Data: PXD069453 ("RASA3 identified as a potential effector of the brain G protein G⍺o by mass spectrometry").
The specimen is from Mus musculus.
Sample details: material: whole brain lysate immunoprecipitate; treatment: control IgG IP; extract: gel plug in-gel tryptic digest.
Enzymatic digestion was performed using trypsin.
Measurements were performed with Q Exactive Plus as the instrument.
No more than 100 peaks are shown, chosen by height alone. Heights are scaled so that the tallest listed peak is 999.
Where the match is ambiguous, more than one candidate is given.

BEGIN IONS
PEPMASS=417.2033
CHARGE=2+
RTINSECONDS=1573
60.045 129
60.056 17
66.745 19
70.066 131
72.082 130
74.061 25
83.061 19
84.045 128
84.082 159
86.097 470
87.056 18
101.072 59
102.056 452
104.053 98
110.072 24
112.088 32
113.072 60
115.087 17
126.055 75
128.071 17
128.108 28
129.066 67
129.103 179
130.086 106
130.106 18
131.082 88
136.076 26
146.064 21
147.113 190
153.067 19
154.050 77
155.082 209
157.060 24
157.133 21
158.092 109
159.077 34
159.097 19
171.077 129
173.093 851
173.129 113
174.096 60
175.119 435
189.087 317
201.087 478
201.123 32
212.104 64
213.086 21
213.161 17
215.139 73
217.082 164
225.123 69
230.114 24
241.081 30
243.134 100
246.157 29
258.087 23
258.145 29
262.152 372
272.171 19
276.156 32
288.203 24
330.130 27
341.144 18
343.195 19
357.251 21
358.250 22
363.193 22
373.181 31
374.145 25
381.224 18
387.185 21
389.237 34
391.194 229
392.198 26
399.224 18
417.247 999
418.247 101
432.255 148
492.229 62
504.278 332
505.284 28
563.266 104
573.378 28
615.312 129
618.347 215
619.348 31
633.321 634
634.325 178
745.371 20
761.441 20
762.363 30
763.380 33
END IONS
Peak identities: Imm-S 60.05; Imm-E-18 84.05; Imm-L/I 86.10; Imm-E 102.06; Imm-R-17 112.09; y(1)-17 158.09; y(1)-17 M+1 159.10; a(2) 173.09; a(2) M+1 174.10; y(1) 175.12; internal-ES-28 189.09; b(2) 201.09; internal-EL-28 215.14; internal-ES 217.08; internal-EL-18 225.12; internal-EL 243.13; y(2) 262.15; b(3) 330.13; y(3)-18 373.18; y(3) 391.19; y(3) M+1 392.20; y(4) 504.28; y(4) M+1 505.28; y(5)-18 615.31; y(5) 633.32; y(5) M+1 634.33; y(6) 762.36
Putative IDs:
1. AEELESR	0.70
2. AEEIESR	0.25
The I/L forms fit the peaks equally well.